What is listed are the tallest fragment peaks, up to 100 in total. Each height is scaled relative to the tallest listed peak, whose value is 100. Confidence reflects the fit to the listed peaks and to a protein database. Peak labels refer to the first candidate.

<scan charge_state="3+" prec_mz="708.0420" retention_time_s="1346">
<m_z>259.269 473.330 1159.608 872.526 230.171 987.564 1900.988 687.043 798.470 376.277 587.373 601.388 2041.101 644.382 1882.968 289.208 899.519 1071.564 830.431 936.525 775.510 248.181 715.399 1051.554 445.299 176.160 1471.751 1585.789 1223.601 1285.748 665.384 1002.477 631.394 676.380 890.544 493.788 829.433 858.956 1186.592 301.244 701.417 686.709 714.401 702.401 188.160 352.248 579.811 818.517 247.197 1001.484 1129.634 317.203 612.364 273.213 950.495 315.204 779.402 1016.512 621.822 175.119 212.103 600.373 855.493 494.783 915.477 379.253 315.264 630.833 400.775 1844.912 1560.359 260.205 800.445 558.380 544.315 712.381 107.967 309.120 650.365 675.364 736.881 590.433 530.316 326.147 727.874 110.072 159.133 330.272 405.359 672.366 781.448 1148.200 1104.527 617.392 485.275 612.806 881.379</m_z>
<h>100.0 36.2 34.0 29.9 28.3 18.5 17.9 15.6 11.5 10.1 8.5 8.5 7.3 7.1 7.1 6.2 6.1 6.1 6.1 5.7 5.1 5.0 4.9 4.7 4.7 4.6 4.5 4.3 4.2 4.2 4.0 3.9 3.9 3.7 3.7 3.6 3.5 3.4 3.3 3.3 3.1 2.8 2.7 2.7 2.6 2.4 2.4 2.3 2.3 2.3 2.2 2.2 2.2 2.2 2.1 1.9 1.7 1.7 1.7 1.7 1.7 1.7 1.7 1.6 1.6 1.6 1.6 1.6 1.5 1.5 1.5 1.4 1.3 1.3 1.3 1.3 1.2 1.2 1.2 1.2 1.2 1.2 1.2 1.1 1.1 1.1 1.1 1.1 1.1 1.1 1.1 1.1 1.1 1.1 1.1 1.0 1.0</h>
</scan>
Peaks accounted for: intact tag = 230.171 | a1 = 289.208 | b1 = 317.203 | y1 = 376.277 | y2 = 473.330 | y3 = 587.373 | precursor-CH4SO+++ = 686.709 | y4 = 701.417 | y5-NH3 = 781.448 | y5 = 798.470 | b4-CH4SO = 872.526 | y6 = 899.519 | b4 = 936.525 | b5 = 1051.554 | y8 = 1071.564 | b7-CH4SO = 1159.608 | y9 = 1186.592 | b7 = 1223.601 | b10-CH4SO = 1471.751 | b11-CH4SO = 1585.789
Matches: {"[+229.1629]-SM[+15.9949]K[+229.1629]N[+0.9840]N[+0.9840]GDTPNNPK[+229.1629]": "99%"}
Modified residues: a TMT 6/10/11-plex tag on the N-terminus, oxidation on M2, a TMT 6/10/11-plex tag on K3, deamidation on N4, deamidation on N5 and a TMT 6/10/11-plex tag on K13
Elemental formula: C80[13C]12H151N20[15N]3O31S
Calculated monoisotopic mass: 2121.0981 Da
Precursor error: +2.9 ppm
Share of listed intensity explained: 39%
Cleavages seen: 9 of 12
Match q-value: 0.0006
Protein match: Alkaline phosphatase 4 (phoA, P19406)
Species: Bacillus subtilis
Precursor neutral mass: 2121.104 Da
Residues whose order the peaks leave open: M2-N4, G6-D7

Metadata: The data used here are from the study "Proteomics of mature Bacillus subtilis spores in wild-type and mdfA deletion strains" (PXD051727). Organism of origin: Bacillus subtilis PY79. Digestion of the proteins employed trypsin. Which instrument? Orbitrap Fusion.